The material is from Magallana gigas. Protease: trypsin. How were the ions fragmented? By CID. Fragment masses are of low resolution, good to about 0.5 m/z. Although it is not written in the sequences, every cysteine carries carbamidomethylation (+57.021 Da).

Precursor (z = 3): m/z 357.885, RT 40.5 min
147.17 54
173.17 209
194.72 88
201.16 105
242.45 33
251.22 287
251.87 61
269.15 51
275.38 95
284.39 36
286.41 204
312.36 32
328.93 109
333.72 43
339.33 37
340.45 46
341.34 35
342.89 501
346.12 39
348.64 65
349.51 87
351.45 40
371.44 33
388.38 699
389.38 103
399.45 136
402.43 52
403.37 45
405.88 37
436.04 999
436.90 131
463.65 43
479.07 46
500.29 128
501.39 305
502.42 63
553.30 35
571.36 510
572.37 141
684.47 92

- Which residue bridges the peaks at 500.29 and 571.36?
  Between the peaks lies a gap of 71.07, matching alanine (A), for which the residue mass is 71.04.

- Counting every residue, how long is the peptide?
  A total of 9 residues.

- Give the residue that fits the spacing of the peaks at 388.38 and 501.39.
  The peaks are 113.01 apart, matching leucine or isoleucine (L/I) with residue mass 113.08.

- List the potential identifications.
  KIEEALLQK
Reliability: 99%

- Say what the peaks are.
  147.17 (y1) | 194.72 (y3^2) | 275.38 (y2) | 286.41 (b5^2) | 333.72 (b6-H2O^2) | 342.89 (b6^2) | 351.45 (y6^2) | 388.38 (y3) | 389.38 (y3 isotope) | 399.45 (b7^2) | 500.29 (b4) | 501.39 (y4) | 502.42 (y4 isotope) | 571.36 (b5) | 684.47 (b6)

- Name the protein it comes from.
  Regulator of nonsense transcripts 2 (CGI_10020993, K1QN99), residues 179 to 187 (shared; other genes: 1).

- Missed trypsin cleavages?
  Cleavage did not occur after K1; the total is 1.